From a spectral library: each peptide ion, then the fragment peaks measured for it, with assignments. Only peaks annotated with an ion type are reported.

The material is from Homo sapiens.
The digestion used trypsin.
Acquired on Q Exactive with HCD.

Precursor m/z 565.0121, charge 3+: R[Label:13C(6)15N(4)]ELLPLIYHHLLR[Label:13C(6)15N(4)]
102.055|11 immonium E
110.072|69 immonium H
136.076|100 immonium Y
185.128|54 y1
274.680|11 y4²⁺
343.207|14 y5²⁺
409.245|6 b3
411.294|12 y3
424.739|6 y6²⁺
522.327|39 b4
548.353|43 y4
685.412|25 y5
732.463|36 b6
817.552|12 a7
845.547|15 b7
848.474|21 y6
980.614|10 a8
1008.611|9 b8
How sure: 0.99

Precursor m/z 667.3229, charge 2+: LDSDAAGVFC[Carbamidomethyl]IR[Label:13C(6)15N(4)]
115.087|13 int AA-CO
120.081|33 immonium F
133.043|11 immonium C(cam)
143.081|16 int AA
175.071|7 int DS-CO
185.127|51 y1
201.123|45 a2
203.066|28 int DS
228.133|11 int AGV
229.117|55 b2
246.127|11 int C[Carbamidomethyl]I-CO
274.101|15 int SDA
274.122|15 int C[Carbamidomethyl]I
298.210|7 y2
300.083|11 int DSD-H2O
316.149|8 b3
318.092|20 int DSD
413.166|9 b4-H2O
431.176|8 b4
458.241|17 y3
605.308|48 y4
704.378|17 y5
761.397|100 y6
832.434|72 y7
903.470|44 y8
1018.499|14 y9
1105.530|32 y10
1220.555|13 y11
How sure: 0.99

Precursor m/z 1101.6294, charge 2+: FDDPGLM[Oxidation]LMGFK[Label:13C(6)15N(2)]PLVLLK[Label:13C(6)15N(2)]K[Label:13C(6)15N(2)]
120.081|35 immonium F
137.116|100 y1-H2O
155.081|22 int PG
155.127|17 y1
183.149|10 int PL-CO
211.143|16 int PL
250.200|20 int LK[Label:13C(6)15N(2)]
263.102|7 b2
268.165|21 int PGL
270.108|11 int DPG
273.224|8 y2-H2O
291.235|42 y2
310.211|20 int PLV
378.130|17 b3
404.319|21 y3
415.199|24 int PGLM[Oxidation]
423.297|25 int PLVL
517.404|22 y4
528.283|17 int PGLM[Oxidation]L
532.199|12 b5
536.378|9 int PLVLL
645.287|22 b6
659.320|8 int PGLM[Oxidation]LM
672.486|17 int PLVLLK[Label:13C(6)15N(2)]
728.322|9 b7-CH4SO
792.323|17 b7
826.607|40 y7
881.064|53 y16-CH4SO²⁺
905.401|8 b8
913.064|57 y16²⁺
962.710|11 y8
1069.624|19 parent-CH4SO²⁺
1109.777|7 y9
1166.810|45 y10
1297.849|25 y11
1410.948|17 y12
1493.968|13 y13-CH4SO
How sure: 0.99

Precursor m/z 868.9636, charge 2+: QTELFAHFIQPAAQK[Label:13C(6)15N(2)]
101.071|33 a1
102.055|11 immonium E
110.072|34 immonium H
120.081|29 immonium F
137.116|38 y1-H2O
155.127|30 y1
169.097|19 int PA
200.103|13 int AQ
212.102|18 b2-H2O
213.086|13 b2-NH3
230.113|25 b2
240.134|20 int PAA
265.175|28 y2-H2O
266.159|43 y2-NH3
283.185|22 y2
285.134|10 int HF
341.146|21 b3-H2O
342.128|15 b3-NH3
354.222|33 y3
356.170|12 int FAH
359.155|20 b3
368.193|21 int QPAA
454.231|10 b4-H2O
455.213|18 b4-NH3
505.284|11 y5-NH3
522.312|100 y5
524.300|13 y9²⁺
526.279|12 int HFIQ
602.282|10 b5-NH3
633.344|24 y11²⁺
650.370|10 y6
763.455|15 y7
810.377|14 b7-NH3
827.403|10 b7
859.962|12 parent-H2O²⁺
860.454|24 parent-NH3²⁺
910.523|24 y8
957.453|14 b8-NH3
974.475|12 b8
1047.581|28 y9
1070.536|18 b9-NH3
1087.556|18 b9
1118.620|17 y10
1197.600|11 b10-H2O
1198.591|27 b10-NH3
1215.613|16 b10
1265.679|11 y11
How sure: 0.99